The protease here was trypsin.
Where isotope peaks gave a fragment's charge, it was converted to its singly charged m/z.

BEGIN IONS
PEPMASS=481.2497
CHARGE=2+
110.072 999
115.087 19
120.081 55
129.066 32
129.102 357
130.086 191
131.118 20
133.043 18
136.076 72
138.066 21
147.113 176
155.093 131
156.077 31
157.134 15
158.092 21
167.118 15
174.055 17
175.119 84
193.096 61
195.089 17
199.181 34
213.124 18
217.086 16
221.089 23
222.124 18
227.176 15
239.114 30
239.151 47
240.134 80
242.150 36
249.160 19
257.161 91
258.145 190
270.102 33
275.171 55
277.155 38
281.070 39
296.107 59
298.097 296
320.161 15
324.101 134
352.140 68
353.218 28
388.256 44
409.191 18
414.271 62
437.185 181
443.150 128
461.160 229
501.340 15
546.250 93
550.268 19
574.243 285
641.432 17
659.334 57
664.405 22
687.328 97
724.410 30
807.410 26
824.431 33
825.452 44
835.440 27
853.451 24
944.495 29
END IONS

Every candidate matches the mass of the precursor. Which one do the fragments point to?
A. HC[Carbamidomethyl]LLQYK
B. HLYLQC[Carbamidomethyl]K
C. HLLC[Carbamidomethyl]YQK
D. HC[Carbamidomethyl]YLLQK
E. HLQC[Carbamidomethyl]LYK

The answer is HC[Carbamidomethyl]YLLQK, option D.

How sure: 0.99
Explained peaks:
147.113 → y1
275.171 → y2
388.256 → y3
501.340 → y4
664.405 → y5
824.431 → y6
298.097 → b2
461.160 → b3
574.243 → b4
687.328 → b5
129.102 → y1-18
130.086 → y1-17
257.161 → y2-18
258.145 → y2-17
807.410 → y6-17
443.150 → b3-18
270.102 → a2
546.250 → a4
659.334 → a5
199.181 → int(LL-28)
227.176 → int(LL)
242.150 → int(LQ)
249.160 → int(YL-28)
277.155 → int(YL)
296.107 → int(C[Carbamidomethyl]Y-28)
324.101 → int(C[Carbamidomethyl]Y)
437.185 → int(C[Carbamidomethyl]YL)
550.268 → int(C[Carbamidomethyl]YLL)
110.072 → immonium H
133.043 → immonium C(cam)
136.076 → immonium Y